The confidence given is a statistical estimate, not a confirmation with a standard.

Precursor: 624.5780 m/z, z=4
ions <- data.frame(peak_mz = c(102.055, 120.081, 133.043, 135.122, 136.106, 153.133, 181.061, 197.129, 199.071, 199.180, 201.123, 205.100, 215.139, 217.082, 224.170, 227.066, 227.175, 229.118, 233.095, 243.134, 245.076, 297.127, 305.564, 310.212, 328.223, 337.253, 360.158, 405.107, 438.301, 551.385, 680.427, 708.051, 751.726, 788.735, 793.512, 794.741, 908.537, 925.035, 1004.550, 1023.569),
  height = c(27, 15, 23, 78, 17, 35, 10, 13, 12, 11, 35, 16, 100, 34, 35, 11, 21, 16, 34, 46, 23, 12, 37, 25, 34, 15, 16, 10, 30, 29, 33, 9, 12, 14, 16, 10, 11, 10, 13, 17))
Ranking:
#1 LEDEC[Carbamidomethyl]SELK[Label:13C(6)]K[Label:13C(6)]DIDDLELTLAK[Label:13C(6)]: 0.99
Error: -1.2 ppm
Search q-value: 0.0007
Peak identities: 215.139 [a2]; 135.122 [y1-H2O]; 243.134 [b2]; 153.133 [y1]; 224.170 [y2]; 201.123 [internal DI-CO]; 328.223 [internal LTL]; 217.082 [internal SE]; 680.427 [y6]; 438.301 [y4]; 551.385 [y5]; 102.055 [immonium E]; 310.212 [internal LTL-H2O]; 133.043 [immonium C(cam)]; 245.076 [internal ED]; 136.106 [y1-NH3]; 1023.569 [y9]; 229.118 [internal DI]; 793.512 [y7]; 337.253 [y3]; 199.071 [internal SE-H2O]; 751.726 [y19 3+]; 227.066 [internal ED-H2O]; 908.537 [y8]; 794.741 [y20 3+]; 405.107 [internal DEC[Carbamidomethyl]]; 925.035 [y16 2+]

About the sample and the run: Organism of origin: Mus musculus. The sample: treatment: pulsed SILAC heavy lysine diet. Digestion protease: trypsin. Method used for fragmentation: HCD.